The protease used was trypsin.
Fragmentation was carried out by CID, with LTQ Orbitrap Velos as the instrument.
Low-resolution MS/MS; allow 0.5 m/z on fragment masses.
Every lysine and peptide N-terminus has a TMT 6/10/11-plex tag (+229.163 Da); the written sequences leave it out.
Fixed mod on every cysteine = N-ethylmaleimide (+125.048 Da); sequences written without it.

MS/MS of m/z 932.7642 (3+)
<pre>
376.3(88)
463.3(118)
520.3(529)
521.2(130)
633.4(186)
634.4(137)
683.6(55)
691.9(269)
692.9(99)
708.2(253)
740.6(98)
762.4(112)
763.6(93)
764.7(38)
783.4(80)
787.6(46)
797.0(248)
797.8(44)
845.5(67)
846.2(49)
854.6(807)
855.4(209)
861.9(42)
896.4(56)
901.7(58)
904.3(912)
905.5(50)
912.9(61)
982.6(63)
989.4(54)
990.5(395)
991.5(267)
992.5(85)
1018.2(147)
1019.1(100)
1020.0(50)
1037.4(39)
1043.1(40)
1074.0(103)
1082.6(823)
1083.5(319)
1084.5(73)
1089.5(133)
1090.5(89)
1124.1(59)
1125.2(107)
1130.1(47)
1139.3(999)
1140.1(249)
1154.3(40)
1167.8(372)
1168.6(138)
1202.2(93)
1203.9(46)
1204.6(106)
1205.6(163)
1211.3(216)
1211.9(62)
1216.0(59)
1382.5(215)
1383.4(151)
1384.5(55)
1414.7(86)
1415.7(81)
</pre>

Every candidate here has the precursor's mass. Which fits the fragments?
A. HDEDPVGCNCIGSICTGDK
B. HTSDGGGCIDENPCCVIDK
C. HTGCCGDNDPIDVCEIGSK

C

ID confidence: 99%
Annotated peaks: 376.3 (y1), 463.3 (y2), 520.3 (y3), 521.2 (y3 iso1), 633.4 (y4), 691.9 (b9++), 708.2 (y10++), 740.6 (b10++), 762.4 (y5), 797.0 (b11++), 845.5 (b12-H2O++), 854.6 (b12++), 904.3 (b13++), 990.5 (y6), 991.5 (y6 iso1), 1018.2 (b14++), 1082.6 (b15++), 1089.5 (y7), 1090.5 (y7 iso1), 1130.1 (b16-H2O++), 1139.3 (b16++), 1167.8 (b17++), 1202.2 (b18-H2O++), 1204.6 (y8), 1211.3 (b18++), 1216.0 (y18++), 1382.5 (b9), 1383.4 (b9 iso1), 1414.7 (y10), 1415.7 (y10 iso1)